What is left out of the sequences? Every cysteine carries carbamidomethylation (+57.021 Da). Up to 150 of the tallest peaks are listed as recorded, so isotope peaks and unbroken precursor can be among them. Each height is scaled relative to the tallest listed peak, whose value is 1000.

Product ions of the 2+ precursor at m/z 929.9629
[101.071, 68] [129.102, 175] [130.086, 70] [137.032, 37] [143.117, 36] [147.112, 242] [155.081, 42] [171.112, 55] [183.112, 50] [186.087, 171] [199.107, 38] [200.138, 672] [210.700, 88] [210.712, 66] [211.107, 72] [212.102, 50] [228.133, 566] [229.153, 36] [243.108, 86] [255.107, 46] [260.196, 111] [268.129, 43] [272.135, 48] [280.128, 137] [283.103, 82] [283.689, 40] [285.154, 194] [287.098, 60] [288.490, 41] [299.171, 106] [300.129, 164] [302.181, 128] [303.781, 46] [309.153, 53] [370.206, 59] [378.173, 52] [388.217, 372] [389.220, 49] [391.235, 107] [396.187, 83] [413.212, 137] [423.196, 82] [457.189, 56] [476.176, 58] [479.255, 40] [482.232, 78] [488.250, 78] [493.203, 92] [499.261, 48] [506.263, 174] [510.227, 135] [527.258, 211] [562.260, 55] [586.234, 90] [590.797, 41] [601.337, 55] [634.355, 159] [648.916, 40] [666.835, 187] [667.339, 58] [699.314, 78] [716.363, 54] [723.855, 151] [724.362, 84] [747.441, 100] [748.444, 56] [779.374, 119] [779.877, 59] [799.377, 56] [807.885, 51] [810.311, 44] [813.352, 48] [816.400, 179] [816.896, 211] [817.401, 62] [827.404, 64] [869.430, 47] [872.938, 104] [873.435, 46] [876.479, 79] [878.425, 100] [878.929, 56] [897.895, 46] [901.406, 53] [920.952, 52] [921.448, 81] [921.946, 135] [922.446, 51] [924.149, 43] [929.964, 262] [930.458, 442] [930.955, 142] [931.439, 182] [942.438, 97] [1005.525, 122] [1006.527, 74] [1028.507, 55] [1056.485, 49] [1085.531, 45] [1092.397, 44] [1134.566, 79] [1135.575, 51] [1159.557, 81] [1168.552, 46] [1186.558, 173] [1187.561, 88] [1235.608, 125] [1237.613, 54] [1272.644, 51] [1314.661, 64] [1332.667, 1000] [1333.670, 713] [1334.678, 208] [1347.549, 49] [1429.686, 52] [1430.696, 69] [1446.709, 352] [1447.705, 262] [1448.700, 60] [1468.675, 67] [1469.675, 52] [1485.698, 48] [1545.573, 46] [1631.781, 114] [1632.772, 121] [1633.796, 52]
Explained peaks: 101.071: imm Q; 129.102: y1-H2O+; 130.086: y1-NH3+; 143.117: internal-LG-CO; 147.112: y1+; 171.112: internal-LG; 186.087: internal-GQ; 199.107: internal-PT; 200.138: a2+; 211.107: b2-NH3+; 212.102: internal-NP; 228.133: b2+; 243.108: internal-QN; 260.196: y2+; 268.129: b3-NH3+; 285.154: b3+; 299.171: internal-LGQ; 300.129: internal-GQN; 391.235: y3+; 396.187: b4-NH3+; 413.212: b4+; 457.189: internal-PTEE; 488.250: y4-H2O+; 499.261: a5+; 506.263: y4+; 510.227: b5-NH3+; 527.258: b5+; 586.234: internal-PTEEE; 634.355: y5+; 666.835: y11++; 667.339: y11++ iso1; 699.314: internal-PTEEEI; 723.855: y12++; 724.362: y12++ iso1; 747.441: y6+; 748.444: y6+ iso1; 779.374: y13-NH3++; 779.877: y13-NH3++ iso1; 807.885: y14-NH3++; 816.400: y14++; 816.896: y14++ iso1; 817.401: y14++ iso2; 872.938: y15++; 873.435: y15++ iso1; 876.479: y7+; 920.952: precursor-H2O++; 921.448: precursor-NH3++; 921.946: precursor-NH3++ iso1; 922.446: precursor-NH3++ iso2; 929.964: precursor++; 930.458: precursor++ iso1; 930.955: precursor++ iso2; 1005.525: y8+; 1006.527: y8+ iso1; 1134.566: y9+; 1135.575: y9+ iso1; 1235.608: y10+; 1314.661: y11-H2O+; 1332.667: y11+; 1333.670: y11+ iso1; 1334.678: y11+ iso2; 1429.686: y12-NH3+; 1430.696: y12-NH3+ iso1; 1446.709: y12+; 1447.705: y12+ iso1; 1448.700: y12+ iso2; 1468.675: b13+; 1469.675: b13+ iso1; 1631.781: y14+; 1632.772: y14+ iso1
Top hit: NLGQNPTEEEIKDMIK
Est. probability: 0.99
Precursor error: -1.6 ppm | Share of listed intensity explained: 73% | Bond coverage: 15 of 15 | Source protein: Calmodulin-like (LOC116305663, A0A6P8IVY9) | Protein positions: 39-54 | Precursor neutral mass: 1857.911 Da | Stretches of unproven order: none

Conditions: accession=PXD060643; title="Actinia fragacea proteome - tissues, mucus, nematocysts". Organism(s): Actinia fragacea. Sample conditions: extract: SDT buffer protein extract, trypsin digest. Cleavage enzyme: trypsin. The measurements used Q Exactive HF as the mass spectrometer and HCD for fragmentation.